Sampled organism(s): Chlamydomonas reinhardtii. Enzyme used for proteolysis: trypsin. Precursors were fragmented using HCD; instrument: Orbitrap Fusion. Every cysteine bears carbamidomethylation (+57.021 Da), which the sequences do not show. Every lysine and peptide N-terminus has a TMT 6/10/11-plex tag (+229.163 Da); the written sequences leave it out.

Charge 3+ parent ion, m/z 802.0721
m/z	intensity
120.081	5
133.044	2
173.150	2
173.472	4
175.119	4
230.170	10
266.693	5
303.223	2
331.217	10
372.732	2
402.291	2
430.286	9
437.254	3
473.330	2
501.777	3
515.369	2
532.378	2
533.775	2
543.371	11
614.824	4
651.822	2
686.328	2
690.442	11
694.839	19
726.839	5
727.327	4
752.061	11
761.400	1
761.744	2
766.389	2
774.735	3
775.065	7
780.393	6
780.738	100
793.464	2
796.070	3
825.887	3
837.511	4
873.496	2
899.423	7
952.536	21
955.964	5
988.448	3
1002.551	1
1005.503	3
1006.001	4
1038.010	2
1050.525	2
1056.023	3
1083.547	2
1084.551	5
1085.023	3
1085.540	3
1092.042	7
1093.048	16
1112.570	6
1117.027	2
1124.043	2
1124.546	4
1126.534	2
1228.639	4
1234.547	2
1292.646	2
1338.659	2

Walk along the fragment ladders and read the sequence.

Charge 3+ and m/z 802.0721 put the neutral mass of the precursor at 2403.194 Da.

The y-ion series, read from the C-terminus, with a start of 19.018 (water plus a proton):
y1 175.119: +156.101 = R
y2 532.378: +357.259 = K(+229.16)
y ion 1292.646: +760.268 = a gap (residues unknown)
Subtracting the last y ion from MH+: 1111.56 = a gap (residues unknown)

The b series is read from the N-terminus and starts from a proton (1.007):
b1 331.217: +330.210 = T with the terminal +229.16
b2 430.286: +99.069 = V
b3 543.371: +113.085 = L/I
b4 690.442: +147.071 = F
b5 837.511: +147.069 = F
b6 952.536: +115.025 = D
b7 1112.570: +160.034 = C(+57.02)
b9 1338.659: +226.089 = maybe E + P; order not shown

Given the precursor mass, the b ion at 1338.659 and the y ion at 532.378 break bonds that are 534.17 apart: a gap (residues unknown)

Combined: TVLFFDC[226.089 Da][534.17 Da]KR. These steps give only the mass of each gap. Any L could be I.

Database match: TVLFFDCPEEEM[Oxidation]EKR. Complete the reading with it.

The gap of 226.089 is PE, calculated 226.095.
The gap of 534.17 is EEM[Oxidation]E, calculated 534.163.
The peptide's calculated mass is 2403.186 Da.

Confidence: firm, 99%
Peak assignments: p-CH4SO+++ at 780.738, b6 at 952.536, y9-CH4SO++ at 694.839, b3 at 543.371, b4 at 690.442, whole tag at 230.170, b1 at 331.217, b2 at 430.286, b7 at 1112.570, y2++ at 266.693, y9++ at 726.839, immonium F at 120.081, b5 at 837.511, y8-CH4SO at 1228.639, y1 at 175.119, y6-CH4SO++ at 501.777, p-H2O+++ at 796.070, a1 at 303.223, immonium C(cam) at 133.044, y2 at 532.378, a2 at 402.291, y5-CH4SO at 873.496, a3 at 515.369, y6++ at 533.775, b9 at 1338.659, y8 at 1292.646